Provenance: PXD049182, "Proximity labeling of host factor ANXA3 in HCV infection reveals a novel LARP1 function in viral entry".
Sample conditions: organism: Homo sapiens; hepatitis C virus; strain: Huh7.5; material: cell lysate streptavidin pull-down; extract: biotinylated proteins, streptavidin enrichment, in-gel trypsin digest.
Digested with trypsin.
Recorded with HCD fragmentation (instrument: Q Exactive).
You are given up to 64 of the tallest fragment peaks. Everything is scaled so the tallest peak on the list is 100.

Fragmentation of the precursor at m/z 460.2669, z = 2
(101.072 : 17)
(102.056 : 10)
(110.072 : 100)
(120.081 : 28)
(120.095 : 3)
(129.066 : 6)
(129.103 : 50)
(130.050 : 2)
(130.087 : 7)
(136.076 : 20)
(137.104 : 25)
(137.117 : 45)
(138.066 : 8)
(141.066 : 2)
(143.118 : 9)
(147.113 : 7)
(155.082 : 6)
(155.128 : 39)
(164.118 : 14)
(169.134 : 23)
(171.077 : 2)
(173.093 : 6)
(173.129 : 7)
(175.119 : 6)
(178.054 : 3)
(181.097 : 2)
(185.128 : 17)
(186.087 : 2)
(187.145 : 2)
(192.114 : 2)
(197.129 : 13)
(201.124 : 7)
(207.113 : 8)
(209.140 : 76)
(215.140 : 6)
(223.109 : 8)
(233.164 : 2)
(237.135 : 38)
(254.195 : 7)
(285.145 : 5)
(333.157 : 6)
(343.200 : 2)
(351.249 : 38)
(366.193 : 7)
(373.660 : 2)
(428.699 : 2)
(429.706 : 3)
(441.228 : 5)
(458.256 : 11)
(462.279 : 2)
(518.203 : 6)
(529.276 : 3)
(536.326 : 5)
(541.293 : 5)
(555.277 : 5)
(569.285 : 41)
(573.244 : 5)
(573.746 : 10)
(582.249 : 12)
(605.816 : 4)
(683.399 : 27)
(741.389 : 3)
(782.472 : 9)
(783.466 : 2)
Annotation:
* 155.128 = y1 +K(+8.01)
* 254.195 = y2 +V
* 351.249 = y3 +P
* 536.326 = y5 +GQ
* 683.399 = y6 +F
* 782.472 = y7 +V
* 237.135 = b2 +HV
* 441.228 = b4 +FG
* 569.285 = b5 +Q
* 285.145 = b5²⁺
* 137.117 = y1-H2O
* 462.279 = y4-NH3
* 366.193 = b3-H2O
* 209.140 = a2
* 541.293 = a5
* 169.134 = int(PV-CO)
* 186.087 = int(GQ)
* 197.129 = int(PV)
* 333.157 = int(FGQ)
* 101.072 = immonium Q
* 110.072 = immonium H
* 120.081 = immonium F
Putative peptide: HVFGQPVK(+8.01) (firm, 99%)
Mods: a heavy SILAC label on K8 | Calculated mass: 918.5167 Da | Precursor error: +2.8 ppm | Explained intensity: 63% | Bonds covered: 7 of 7 | From protein: Coronin-1B (CORO1B, Q9BR76) | Stretches of unproven order: none